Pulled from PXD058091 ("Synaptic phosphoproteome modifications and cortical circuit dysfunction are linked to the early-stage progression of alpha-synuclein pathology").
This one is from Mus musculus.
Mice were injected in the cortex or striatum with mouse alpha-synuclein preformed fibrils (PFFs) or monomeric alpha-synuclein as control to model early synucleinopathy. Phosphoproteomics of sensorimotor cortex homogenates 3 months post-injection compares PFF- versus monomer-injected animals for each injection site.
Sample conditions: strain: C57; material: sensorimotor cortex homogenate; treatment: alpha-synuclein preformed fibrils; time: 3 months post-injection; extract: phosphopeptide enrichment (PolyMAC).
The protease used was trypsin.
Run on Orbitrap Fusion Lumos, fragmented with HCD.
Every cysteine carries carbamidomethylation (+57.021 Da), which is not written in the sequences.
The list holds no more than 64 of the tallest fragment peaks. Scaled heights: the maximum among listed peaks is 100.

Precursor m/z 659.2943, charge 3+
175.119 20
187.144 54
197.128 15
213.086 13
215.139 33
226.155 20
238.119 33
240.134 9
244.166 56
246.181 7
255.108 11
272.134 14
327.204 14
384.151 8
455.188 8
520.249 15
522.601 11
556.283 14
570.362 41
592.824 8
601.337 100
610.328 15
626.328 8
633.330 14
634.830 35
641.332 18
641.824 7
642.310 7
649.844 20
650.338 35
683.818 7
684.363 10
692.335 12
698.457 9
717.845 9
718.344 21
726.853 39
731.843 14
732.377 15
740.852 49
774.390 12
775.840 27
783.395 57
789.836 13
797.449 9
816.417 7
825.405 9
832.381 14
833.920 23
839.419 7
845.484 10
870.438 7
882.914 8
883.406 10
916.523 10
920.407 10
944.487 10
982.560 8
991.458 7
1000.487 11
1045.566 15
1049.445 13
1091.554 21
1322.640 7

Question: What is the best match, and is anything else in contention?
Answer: LTLS[Phospho]DGES[Phospho]GEEKPTKPK (99%)

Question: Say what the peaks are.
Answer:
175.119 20 ?
187.144 54 a2
197.128 15 b2-H2O
213.086 13 ?
215.139 33 b2
226.155 20 y2-H2O
238.119 33 ?
240.134 9 ?
244.166 56 y2
246.181 7 ?
255.108 11 ?
272.134 14 ?
327.204 14 KPT internal
384.151 8 ?
455.188 8 ?
520.249 15 ?
522.601 11 ?
556.283 14 ?
570.362 41 y5
592.824 8 ?
601.337 100 ?
610.328 15 ?
626.328 8 ?
633.330 14 ?
634.830 35 y12-H3PO4^2+
641.332 18 ?
641.824 7 ?
642.310 7 ?
649.844 20 ?
650.338 35 ?
683.818 7 y12^2+
684.363 10 ?
692.335 12 ?
698.457 9 y6
717.845 9 ?
718.344 21 ?
726.853 39 ?
731.843 14 ?
732.377 15 ?
740.852 49 ?
774.390 12 ?
775.840 27 y14-H3PO4^2+
783.395 57 ?
789.836 13 ?
797.449 9 ?
816.417 7 ?
825.405 9 ?
832.381 14 y15-H3PO4^2+
833.920 23 ?
839.419 7 ?
845.484 10 ?
870.438 7 ?
882.914 8 y16-H3PO4^2+
883.406 10 ?
916.523 10 ?
920.407 10 ?
944.487 10 ?
982.560 8 ?
991.458 7 ?
1000.487 11 ?
1045.566 15 ?
1049.445 13 ?
1091.554 21 ?
1322.640 7 ?
Apparently also in the isolation window: DREALVISGSGGR/2 at m/z 658.85, with y1 175.12; b2 272.13; y6 520.25; y7 633.33; b7 797.45; y9 845.48; y10 916.52; y11 1045.57